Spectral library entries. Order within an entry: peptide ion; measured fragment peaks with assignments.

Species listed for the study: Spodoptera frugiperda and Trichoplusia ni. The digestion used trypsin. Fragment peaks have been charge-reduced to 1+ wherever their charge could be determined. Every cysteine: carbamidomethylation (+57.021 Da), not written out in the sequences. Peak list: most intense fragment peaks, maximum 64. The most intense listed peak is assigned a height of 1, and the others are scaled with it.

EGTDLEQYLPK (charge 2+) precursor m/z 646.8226
110.072 <0.12>
120.081 <0.28>
129.102 <0.31> y1-H2O
130.086 <0.15> y1-NH3
136.076 <0.36> imm(Y)
141.066 <0.06>
147.113 <0.26> y1
157.134 <0.05>
159.076 <0.07> a2
159.092 <0.05>
169.061 <0.14> b2-H2O
173.129 <0.18>
175.119 <0.20>
183.113 <0.04>
183.149 <0.04> internal LP-CO
187.071 <0.10> b2
187.144 <0.06>
197.129 <0.04>
199.071 <0.05> internal TD-H2O
199.180 <0.14>
201.123 <0.21> internal DL-CO
211.144 <0.05> internal LP
215.139 <0.09> internal LE-CO
217.082 <0.08> internal TD
224.103 <0.09>
226.155 <0.19> y2-H2O
227.176 <0.06>
229.118 <0.06> internal DL
230.077 <0.10>
233.164 <0.07>
240.098 <0.06> internal EQ-H2O
243.134 <0.08> internal LE
244.166 <1.00> y2
258.109 <0.11> internal EQ
270.107 <0.19> b3-H2O
292.129 <0.06> internal QY
295.140 <0.08>
301.114 <0.12>
321.120 <0.07>
339.130 <0.07>
342.201 <0.07>
357.250 <0.14> y3
367.125 <0.16>
371.198 <0.05>
385.135 <0.35> b4-H2O
403.160 <0.12> internal EQY-H2O
405.212 <0.08> internal QYL
421.172 <0.13> internal EQY
434.206 <0.04>
452.213 <0.05>
470.225 <0.09>
498.220 <0.10> b5-H2O
520.312 <0.05> y4
534.255 <0.06> internal LEQY
609.248 <0.05>
627.263 <0.04> b6-H2O
631.349 <0.05> y5-NH3
738.305 <0.04>
777.413 <0.25> y6
837.372 <0.07>
890.501 <0.08> y7
950.460 <0.04>
1005.525 <0.05> y8
1065.488 <0.13>
P(correct): 0.99

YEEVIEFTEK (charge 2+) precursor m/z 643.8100
110.072 <0.13>
113.071 <0.08>
115.087 <0.06>
117.103 <0.06>
119.082 <0.05>
120.081 <0.22> imm(F)
129.102 <0.41> y1-H2O
130.086 <0.13> y1-NH3
133.043 <0.19>
136.076 <1.00> imm(Y)
141.102 <0.11>
143.118 <0.06>
147.113 <0.22> y1
155.082 <0.07>
158.092 <0.06>
169.097 <0.21>
169.134 <0.15>
175.119 <0.24>
183.055 <0.09>
183.149 <0.06>
187.072 <0.08>
197.128 <0.08>
201.123 <0.15>
202.086 <0.06>
204.080 <0.18>
213.088 <0.06>
229.118 <0.11>
232.075 <0.10>
233.129 <0.16>
243.133 <0.06>
244.165 <0.09>
255.109 <0.16>
258.145 <0.09> y2-H2O
261.124 <0.12>
265.119 <0.33> a2
276.174 <0.13>
284.125 <0.10>
293.113 <0.18> b2
315.111 <0.08>
316.167 <0.12>
333.126 <0.07>
333.179 <0.07>
377.203 <0.08> y3
412.262 <0.11>
421.153 <0.14>
430.230 <0.53>
444.262 <0.10>
484.213 <0.09>
493.153 <0.07>
524.272 <0.08> y4
558.327 <0.06>
653.313 <0.08> y5
705.397 <0.07>
725.279 <0.07>
753.272 <0.06>
766.396 <0.08> y6
776.435 <0.08>
803.351 <0.16>
873.486 <0.31>
994.510 <0.06> y8
1015.429 <0.12>
1061.552 <0.05>
1092.545 <0.06>
1171.531 <0.22>
P(correct): 0.99

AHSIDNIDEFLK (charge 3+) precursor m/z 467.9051
110.072 <0.39> imm(H)
120.081 <0.71> imm(F)
129.102 <0.56> y1-H2O
130.087 <0.27> y1-NH3
136.076 <0.29>
147.113 <0.50> y1
155.118 <0.16>
173.129 <0.81>
175.119 <0.17>
181.110 <0.06> a2
183.114 <0.19>
183.149 <1.00>
191.116 <0.09>
192.077 <0.09>
196.145 <0.07>
199.181 <0.19>
201.124 <0.41>
209.104 <0.47> b2
211.144 <0.26>
217.082 <0.06>
227.175 <0.07>
228.196 <0.07>
229.118 <0.09>
233.165 <0.09>
245.076 <0.34>
249.160 <0.09>
260.197 <0.27> y2
277.118 <0.07>
278.125 <0.13> b3-H2O
296.135 <0.21> b3
326.171 <0.31> y5^2
342.157 <0.11>
369.223 <0.08>
391.208 <0.10> b4-H2O
392.145 <0.25> internal DEF
405.173 <0.07>
407.266 <0.15> y3
409.221 <0.07> b4
418.244 <0.14>
488.264 <0.10>
506.236 <0.06> b5-H2O
518.301 <0.09> y4-H2O
524.247 <0.21> b5
533.268 <0.38>
536.310 <0.16> y4
620.280 <0.08> b6-H2O
621.271 <0.06>
633.294 <0.07>
638.289 <0.34> b6
645.356 <0.09>
648.295 <0.15>
651.335 <0.51> y5
659.373 <0.13>
688.340 <0.12>
706.352 <0.09>
707.385 <0.14>
709.437 <0.09>
748.311 <0.15>
761.378 <0.29>
858.397 <0.07>
859.387 <0.07>
876.405 <0.90>
989.490 <0.39>
1086.544 <0.86>
P(correct): 0.99

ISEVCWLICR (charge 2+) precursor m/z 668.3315
110.072 <0.30>
120.081 <0.86>
129.102 <0.61>
130.086 <0.24>
133.043 <0.16> imm(C(cam))
136.076 <0.80>
143.118 <0.10>
147.113 <0.38>
159.077 <0.09>
159.092 <0.10> imm(W)
169.134 <0.16>
171.113 <0.15>
173.129 <0.41> a2
175.119 <0.56> y1
183.113 <0.51> b2-H2O
183.149 <0.15>
185.165 <0.30>
186.087 <0.12>
187.071 <0.11>
187.144 <0.23>
189.087 <0.09> internal SE-CO
197.129 <0.16>
199.072 <0.15> internal SE-H2O
199.107 <0.13>
201.123 <0.48> b2
211.144 <0.09>
213.160 <0.10>
215.139 <0.28>
216.099 <0.13>
217.082 <0.21> internal SE
217.099 <0.11>
226.118 <0.15>
243.134 <0.27>
245.075 <0.15>
294.180 <0.11>
310.176 <0.20>
312.155 <0.46> b3-H2O
316.149 <0.11> internal SEV
318.120 <0.20> y2-NH3
330.165 <0.14> b3
335.148 <0.24> y2
346.119 <0.09>
347.117 <0.15> internal CW
358.162 <0.13>
425.217 <0.19>
448.234 <0.35> y3
460.200 <0.16> internal CWL
561.317 <0.36> y4
644.373 <0.21>
649.325 <0.15>
664.350 <0.12>
747.397 <0.56> y5
777.439 <0.15>
848.488 <0.09>
880.522 <0.11>
907.427 <1.00> y6
923.465 <0.11>
949.533 <0.11>
963.492 <0.10>
1006.495 <0.40> y7
1020.509 <0.39>
1133.596 <0.13>
1135.541 <0.26> y8
1222.573 <0.48> y9
P(correct): 0.99

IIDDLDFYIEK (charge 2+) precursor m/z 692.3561
110.072 <0.08>
120.081 <0.23> imm(F)
129.102 <0.23> y1-H2O
130.086 <0.15> y1-NH3
132.081 <0.05>
133.086 <0.14>
136.076 <0.29> imm(Y)
147.113 <0.33> y1
159.092 <0.79>
173.129 <0.09>
175.119 <0.10>
183.113 <0.06>
185.165 <0.09>
187.144 <0.07>
199.181 <1.00> a2
201.124 <0.38>
213.160 <0.05>
214.119 <0.08>
215.140 <0.08>
227.175 <0.19> b2
229.118 <0.43>
235.107 <0.05>
246.181 <0.07>
251.103 <0.35>
258.145 <0.12> y2-H2O
260.197 <0.08>
272.177 <0.09>
276.155 <0.14> y2
283.142 <0.07>
284.124 <0.12>
296.197 <0.08>
311.141 <0.08>
320.125 <0.17>
328.186 <0.18>
344.145 <0.17> internal IDD
345.250 <0.07>
347.102 <0.09>
355.197 <0.05>
358.208 <0.05>
376.186 <0.05> internal LDF
383.193 <0.09>
389.239 <0.16> y3
405.215 <0.06>
411.223 <0.06>
426.165 <0.08> internal DFY
433.208 <0.08>
459.178 <0.27>
465.177 <0.05>
515.356 <0.05>
524.310 <0.05>
539.255 <0.05>
552.305 <0.14> y4
606.241 <0.12>
630.346 <0.36>
699.374 <0.13> y5
743.432 <0.11>
769.305 <0.10>
804.429 <0.19>
814.398 <0.08> y6
917.515 <0.12>
943.551 <0.11>
983.577 <0.05>
1056.629 <0.05>
1157.534 <0.19> y9
P(correct): 0.99

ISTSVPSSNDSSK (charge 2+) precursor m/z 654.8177
110.072 <0.07>
129.066 <0.03>
129.102 <0.13> y1-H2O
130.087 <0.05> y1-NH3
133.043 <0.04>
136.087 <0.05>
147.113 <0.08> y1
159.077 <0.03>
167.082 <0.03> internal PS-H2O
171.077 <0.07> internal ST-H2O
173.129 <0.07> a2
175.119 <0.16>
183.113 <0.04> b2-H2O
185.092 <0.03> internal PS
187.071 <0.11>
189.087 <0.06> internal ST
195.076 <0.03>
197.129 <0.03> internal VP
201.123 <0.13> b2
212.103 <0.06>
213.087 <0.04>
231.098 <0.07>
235.075 <0.03>
240.098 <0.07>
241.082 <0.07>
255.169 <0.04>
258.109 <0.11>
258.145 <0.04>
270.145 <0.09>
282.180 <0.04>
284.161 <0.08> b3-H2O
290.146 <0.04>
311.171 <0.03>
321.180 <0.05> y3
335.171 <0.03>
339.166 <0.03>
351.203 <0.04>
353.182 <0.10>
357.177 <0.13>
369.222 <0.03>
371.192 <0.10> b4-H2O
375.187 <0.03> internal STSV
403.231 <0.03>
436.206 <0.04> y4
452.251 <0.03>
457.278 <0.09>
501.194 <0.12> internal PSSND
504.278 <0.04>
550.247 <0.03> y5
591.310 <0.11>
637.278 <0.08> y6
693.269 <0.02>
706.337 <0.10>
724.310 <0.08> y7
803.347 <0.12> y8-H2O
821.363 <1.00> y8
866.367 <0.13>
920.432 <0.05> y9
1007.464 <0.05> y10
1052.432 <0.08>
1108.514 <0.03> y11
1165.580 <0.04>
1195.547 <0.03> y12
1229.572 <0.03>
P(correct): 0.99